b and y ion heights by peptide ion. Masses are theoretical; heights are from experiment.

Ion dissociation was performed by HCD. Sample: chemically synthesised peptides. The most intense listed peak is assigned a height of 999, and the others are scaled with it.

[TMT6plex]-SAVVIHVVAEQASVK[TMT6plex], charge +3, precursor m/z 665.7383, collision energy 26
[
(376.276, 454) = y1
(418.763, 999) = b6^2
(468.297, 908) = b7^2
(475.344, 182) = y2
(517.832, 636) = b8^2
(553.350, 545) = b9^2
(562.376, 545) = y3
(617.871, 545) = b10^2
(633.413, 454) = y4
(681.901, 545) = b11^2
(699.460, 272) = b5
(717.419, 545) = b12^2
(760.935, 182) = b13^2
(761.472, 363) = y5
(890.514, 182) = y6
(961.552, 272) = y7
(1060.620, 182) = y8
]

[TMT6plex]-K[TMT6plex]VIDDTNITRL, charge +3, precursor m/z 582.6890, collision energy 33
[
(132.102, 40) = y1
(288.203, 30) = y2
(294.218, 260) = b1^2
(343.752, 360) = b2^2
(389.251, 60) = y3
(400.294, 370) = b3^2
(457.807, 849) = b4^2
(502.335, 30) = y4
(515.321, 999) = b5^2
(565.845, 180) = b6^2
(587.428, 40) = b1
(616.378, 50) = y5
(622.866, 669) = b7^2
(679.408, 230) = b8^2
(717.425, 460) = y6
(729.932, 120) = b9^2
(832.452, 290) = y7
(947.479, 150) = y8
(1060.563, 80) = y9
(1159.632, 50) = y10
]

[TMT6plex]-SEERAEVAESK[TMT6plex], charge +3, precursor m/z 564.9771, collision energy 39
[
(317.202, 150) = b1
(366.198, 500) = b4^2
(376.276, 340) = y1
(401.716, 80) = b5^2
(446.245, 549) = b2
(463.308, 999) = y2
(466.238, 799) = b6^2
(515.772, 200) = b7^2
(551.291, 220) = b8^2
(559.822, 410) = y8^2
(575.287, 270) = b3
(592.350, 709) = y3
(615.812, 539) = b9^2
(624.343, 989) = y9^2
(659.328, 120) = b10^2
(663.387, 969) = y4
(688.865, 100) = y10^2
(762.456, 440) = y5
(891.498, 90) = y6
(931.468, 50) = b6
(962.536, 120) = y7
(1101.574, 40) = b8
(1230.616, 40) = b9
]

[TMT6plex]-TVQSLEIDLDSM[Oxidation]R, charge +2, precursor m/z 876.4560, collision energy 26
[
(175.119, 217) = y1
(331.218, 391) = b1
(409.186, 825) = y3
(430.286, 391) = b2
(558.345, 348) = b3
(637.297, 739) = y5
(645.377, 174) = b4
(752.324, 87) = y6
(758.461, 217) = b5
(865.408, 130) = y7
(887.504, 434) = b6
(994.451, 87) = y8
(1000.588, 217) = b7
(1107.535, 43) = y9
(1115.615, 999) = b8
(1194.567, 130) = y10
(1228.699, 130) = b9
(1322.626, 130) = y11
(1343.726, 739) = b10
(1421.694, 87) = y12
(1430.758, 43) = b11
(1577.793, 43) = b12
]

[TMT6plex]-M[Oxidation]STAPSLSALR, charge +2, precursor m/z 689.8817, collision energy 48
[
(175.119, 999) = y1
(288.203, 90) = y2
(359.240, 80) = y3
(377.206, 40) = b1
(446.272, 60) = y4
(458.267, 20) = y9^2
(464.238, 20) = b2
(559.356, 60) = y5
(565.285, 50) = b3
(636.322, 100) = b4
(646.388, 40) = y6
(743.441, 160) = y7
(814.478, 200) = y8
(820.407, 30) = b6
(915.526, 190) = y9
(1002.558, 90) = y10
]

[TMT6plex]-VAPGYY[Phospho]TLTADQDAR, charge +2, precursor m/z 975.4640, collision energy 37
[
(175.119, 180) = y1
(246.156, 999) = y2
(329.239, 949) = b1
(361.183, 70) = y3
(400.276, 869) = b2
(489.242, 460) = y4
(497.328, 20) = b3
(554.350, 50) = b4
(604.269, 60) = y5
(675.306, 70) = y6
(717.413, 70) = b5
(775.830, 40) = y13^2
(776.353, 90) = y7
(889.437, 40) = y8
(960.443, 30) = b6
(990.485, 50) = y9
(1061.491, 30) = b7
(1174.575, 20) = b8
(1233.515, 20) = y10
(1396.578, 10) = y11
(1453.599, 80) = y12
(1461.686, 20) = b11
(1550.652, 120) = y13
(1621.689, 20) = y14
]

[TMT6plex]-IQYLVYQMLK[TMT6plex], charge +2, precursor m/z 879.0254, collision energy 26
[
(343.254, 809) = b1
(376.276, 739) = y1
(471.313, 539) = b2
(489.360, 360) = y2
(505.799, 20) = y6^2
(620.400, 370) = y3
(634.376, 440) = b3
(707.902, 20) = y9^2
(747.460, 679) = b4
(748.459, 559) = y4
(846.529, 999) = b5
(911.522, 979) = y5
(1009.592, 380) = b6
(1010.591, 659) = y6
(1123.675, 360) = y7
(1137.651, 320) = b7
(1268.691, 270) = b8
(1286.738, 330) = y8
(1381.775, 340) = b9
(1414.797, 619) = y9
]

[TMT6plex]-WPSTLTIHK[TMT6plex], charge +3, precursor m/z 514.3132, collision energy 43
[
(257.171, 619) = y2^2
(313.713, 40) = y3^2
(376.276, 999) = y1
(416.250, 809) = b1
(513.335, 869) = y2
(514.819, 20) = y7^2
(583.332, 50) = b8^2
(600.334, 220) = b3
(626.419, 150) = y3
(701.382, 470) = b4
(727.466, 90) = y4
(814.466, 170) = b5
(840.550, 20) = y5
(915.514, 120) = b6
]

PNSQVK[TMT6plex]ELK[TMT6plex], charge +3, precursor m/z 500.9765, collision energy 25
[
(212.103, 340) = b2
(299.135, 100) = b3
(376.276, 320) = y1
(427.194, 90) = b4
(442.264, 210) = b6^2
(488.334, 679) = y4^2
(489.360, 200) = y2
(506.785, 150) = b7^2
(526.262, 80) = b5
(537.868, 370) = y5^2
(563.327, 140) = b8^2
(601.897, 210) = y6^2
(618.402, 210) = y3
(645.413, 999) = y7^2
(702.435, 539) = y8^2
]